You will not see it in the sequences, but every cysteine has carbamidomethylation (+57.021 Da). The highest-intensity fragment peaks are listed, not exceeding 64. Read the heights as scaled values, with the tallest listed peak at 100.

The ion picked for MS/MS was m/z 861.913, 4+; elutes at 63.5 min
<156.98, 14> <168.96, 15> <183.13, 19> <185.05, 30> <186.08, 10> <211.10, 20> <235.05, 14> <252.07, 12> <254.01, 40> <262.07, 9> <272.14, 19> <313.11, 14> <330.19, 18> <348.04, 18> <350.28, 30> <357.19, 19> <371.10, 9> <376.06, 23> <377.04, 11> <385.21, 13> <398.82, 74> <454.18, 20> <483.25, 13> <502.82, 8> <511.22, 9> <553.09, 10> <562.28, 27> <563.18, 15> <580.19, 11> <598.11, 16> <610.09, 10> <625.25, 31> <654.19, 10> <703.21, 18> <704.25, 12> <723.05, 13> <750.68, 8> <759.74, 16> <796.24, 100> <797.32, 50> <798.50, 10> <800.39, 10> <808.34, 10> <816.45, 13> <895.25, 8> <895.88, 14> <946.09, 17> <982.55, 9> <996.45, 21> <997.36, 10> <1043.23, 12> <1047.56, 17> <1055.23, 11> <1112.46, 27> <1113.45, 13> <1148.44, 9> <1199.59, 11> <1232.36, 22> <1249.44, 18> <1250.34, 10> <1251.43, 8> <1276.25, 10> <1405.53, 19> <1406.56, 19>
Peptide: SSPLPSYYSPATTTTTASLIGVHGSGDPHADNSR, probability 99%
Modified residues: none | Neutral mass: 3443.623 Da
Assigned peaks:
- b(2)-H2O or y(1)-H2O, 156.98
- b(3)-H2O, 254.01
- y(2), 262.07
- b(3), 272.14
- y(6)++, 350.28
- y(3), 376.06
- b(4), 385.21
- y(7)++, 398.82
- a(5), 454.18
- y(5), 562.28
- y(12)++, 625.25
- y(14)++, 703.21
- y(15)++ or y(23)-H2O+++, 759.74
- y(7), 796.24
- y(7) isotope, 797.32
- y(16)++, 816.45
- y(18)++, 895.88
- y(19)++, 946.09
- b(9) or y(29)-H2O+++, 982.55
- y(20)++, 996.45
- y(10), 1055.23
- y(11), 1112.46
- y(11) isotope, 1113.45
- y(23)++, 1148.44
- y(25)++ or y(12)-NH3, 1232.36
- y(12), 1249.44
- y(12) isotope, 1250.34
- y(14), 1405.53
- y(14) isotope, 1406.56

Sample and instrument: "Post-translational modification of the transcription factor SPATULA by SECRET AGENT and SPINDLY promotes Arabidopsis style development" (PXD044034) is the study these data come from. Species sampled: Arabidopsis thaliana. Sample details: material: inflorescence. Proteolytic enzyme: trypsin. Instrument: Orbitrap Fusion (fragmentation by HCD). Low-resolution MS/MS; allow 0.5 m/z on fragment masses.